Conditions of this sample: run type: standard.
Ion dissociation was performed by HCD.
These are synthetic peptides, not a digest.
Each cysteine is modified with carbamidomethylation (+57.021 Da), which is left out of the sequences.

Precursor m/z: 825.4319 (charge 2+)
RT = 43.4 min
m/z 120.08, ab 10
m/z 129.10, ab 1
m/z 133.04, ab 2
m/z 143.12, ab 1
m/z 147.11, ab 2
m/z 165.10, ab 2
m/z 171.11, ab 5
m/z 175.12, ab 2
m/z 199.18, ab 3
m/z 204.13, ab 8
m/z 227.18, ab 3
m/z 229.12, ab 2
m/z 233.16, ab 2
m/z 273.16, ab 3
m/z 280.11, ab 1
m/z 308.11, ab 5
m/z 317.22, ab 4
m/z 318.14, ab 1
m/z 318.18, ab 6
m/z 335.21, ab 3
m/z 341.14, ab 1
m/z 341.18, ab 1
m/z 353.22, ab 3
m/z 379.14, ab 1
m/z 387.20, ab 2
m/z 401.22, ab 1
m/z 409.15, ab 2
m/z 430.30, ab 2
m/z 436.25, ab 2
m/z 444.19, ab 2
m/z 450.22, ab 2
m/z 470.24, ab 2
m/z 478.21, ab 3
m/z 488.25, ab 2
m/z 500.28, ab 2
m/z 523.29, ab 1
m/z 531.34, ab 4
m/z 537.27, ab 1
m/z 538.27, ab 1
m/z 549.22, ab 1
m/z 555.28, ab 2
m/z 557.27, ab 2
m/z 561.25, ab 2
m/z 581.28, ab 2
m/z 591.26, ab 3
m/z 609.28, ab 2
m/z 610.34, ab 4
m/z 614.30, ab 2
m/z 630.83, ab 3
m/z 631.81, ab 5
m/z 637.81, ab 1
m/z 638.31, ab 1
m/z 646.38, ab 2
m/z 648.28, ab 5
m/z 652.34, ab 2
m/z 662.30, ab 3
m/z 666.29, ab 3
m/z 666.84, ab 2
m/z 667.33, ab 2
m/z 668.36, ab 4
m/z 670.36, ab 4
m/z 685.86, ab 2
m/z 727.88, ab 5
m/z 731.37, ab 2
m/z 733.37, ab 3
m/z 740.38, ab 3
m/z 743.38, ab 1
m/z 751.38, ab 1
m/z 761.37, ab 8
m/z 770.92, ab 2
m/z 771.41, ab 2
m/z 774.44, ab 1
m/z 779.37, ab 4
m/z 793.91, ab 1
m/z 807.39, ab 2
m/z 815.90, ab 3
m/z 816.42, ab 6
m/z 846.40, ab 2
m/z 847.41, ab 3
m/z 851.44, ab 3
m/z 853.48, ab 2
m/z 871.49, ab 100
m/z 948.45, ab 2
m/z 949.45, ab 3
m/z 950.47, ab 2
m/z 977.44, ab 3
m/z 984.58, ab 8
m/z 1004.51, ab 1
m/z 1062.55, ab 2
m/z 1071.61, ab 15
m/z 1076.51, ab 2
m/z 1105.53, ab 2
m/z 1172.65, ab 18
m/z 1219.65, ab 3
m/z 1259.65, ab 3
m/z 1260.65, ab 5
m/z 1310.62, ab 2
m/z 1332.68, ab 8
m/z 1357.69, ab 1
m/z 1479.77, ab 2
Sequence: VAFCTSIPQDTLLGK (99%)
PTMs: only the fixed ones
Formula: C73H120N18O23S
Theoretical neutral mass: 1648.8494 Da
Share of listed intensity explained: 68%
Order taken from the database: V1-A2
Peak labels: 120.08 -> F immonium | 129.10 -> y1-H2O | 133.04 -> C(cam) immonium | 143.12 -> a2 | 147.11 -> y1 | 171.11 -> b2 | 199.18 -> LL-CO internal | 204.13 -> y2 | 227.18 -> LL internal | 280.11 -> FC-CO internal | 308.11 -> FC internal | 317.22 -> y3 | 318.18 -> b3 | 341.14 -> PQD internal | 379.14 -> AFC internal | 409.15 -> FCT internal | 430.30 -> y4 | 436.25 -> y8++ | 450.22 -> a4 | 478.21 -> b4 | 531.34 -> y5 | 555.28 -> PQDTL internal | 561.25 -> b5-H2O | 646.38 -> y6 | 648.28 -> b6-H2O | 666.29 -> b6 | 666.84 -> y12++ | 668.36 -> PQDTLL internal | 731.37 -> y13-H2O++ | 740.38 -> y13++ | 751.38 -> a7 | 761.37 -> b7-H2O | 774.44 -> y7 | 779.37 -> b7 | 816.42 -> parent-H2O++ | 853.48 -> y8-H2O | 871.49 -> y8 | 984.58 -> y9 | 1004.51 -> b9 | 1071.61 -> y10 | 1172.65 -> y11 | 1332.68 -> y12 | 1479.77 -> y13